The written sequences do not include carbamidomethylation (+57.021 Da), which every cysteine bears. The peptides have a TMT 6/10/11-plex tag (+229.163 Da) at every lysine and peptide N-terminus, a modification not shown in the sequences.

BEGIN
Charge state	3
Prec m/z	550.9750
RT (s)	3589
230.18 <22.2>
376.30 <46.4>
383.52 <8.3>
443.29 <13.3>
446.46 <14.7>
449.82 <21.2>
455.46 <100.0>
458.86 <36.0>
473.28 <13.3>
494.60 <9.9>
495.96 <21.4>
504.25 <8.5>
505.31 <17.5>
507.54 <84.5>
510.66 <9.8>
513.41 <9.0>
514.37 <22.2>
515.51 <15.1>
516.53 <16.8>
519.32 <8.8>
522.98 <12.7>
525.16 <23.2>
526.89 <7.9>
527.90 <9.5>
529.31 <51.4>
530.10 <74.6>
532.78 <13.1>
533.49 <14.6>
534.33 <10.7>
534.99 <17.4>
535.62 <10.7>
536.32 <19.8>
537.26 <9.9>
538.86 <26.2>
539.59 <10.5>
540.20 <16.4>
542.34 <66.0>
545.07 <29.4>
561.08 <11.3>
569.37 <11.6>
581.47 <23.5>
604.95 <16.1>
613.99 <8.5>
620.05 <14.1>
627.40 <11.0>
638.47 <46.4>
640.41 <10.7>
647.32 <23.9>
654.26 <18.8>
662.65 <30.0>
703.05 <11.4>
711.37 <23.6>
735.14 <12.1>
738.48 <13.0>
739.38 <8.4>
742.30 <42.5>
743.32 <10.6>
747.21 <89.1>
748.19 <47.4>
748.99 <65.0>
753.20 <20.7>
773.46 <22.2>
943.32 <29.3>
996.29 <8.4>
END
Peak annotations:
y1 +K 376.30
y5^2 455.46
y7^2 +LD 569.37
y8^2 +A 604.95
y9^2 +V 654.26
b2 +NV 443.29
b3 +A 514.37
b4 +L 627.40
b5 +D 742.30
b6^2 +R 449.82
b7^2 or y2 507.54
y3 or b9^2 638.47
precursor-18^3 545.07
b5 13C 743.32
Assignment: NVALDRDMMK (99%)
Mods: only the fixed ones
Elemental formula: C64[13C]8H125N17[15N]2O20S2
Explained intensity: 31%
Bond coverage: 7 of 9
From protein: Nuclear cap-binding protein subunit 3 (NCBP3, Q53F19)
Location: 108-117
Precursor neutral mass: 1649.903 Da

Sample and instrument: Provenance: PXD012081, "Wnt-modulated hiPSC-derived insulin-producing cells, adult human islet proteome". Sample origin: Homo sapiens. Sample conditions: run type: fraction series; material: hiPSC-derived pancreatic endocrine cells and adult pancreatic islets (mixed in TMT pool); extract: basic pH reversed-phase peptide fraction. The proteins were cleaved with trypsin. Acquired on Orbitrap Fusion with CID. MS2 resolution: low (0.5 m/z tolerance).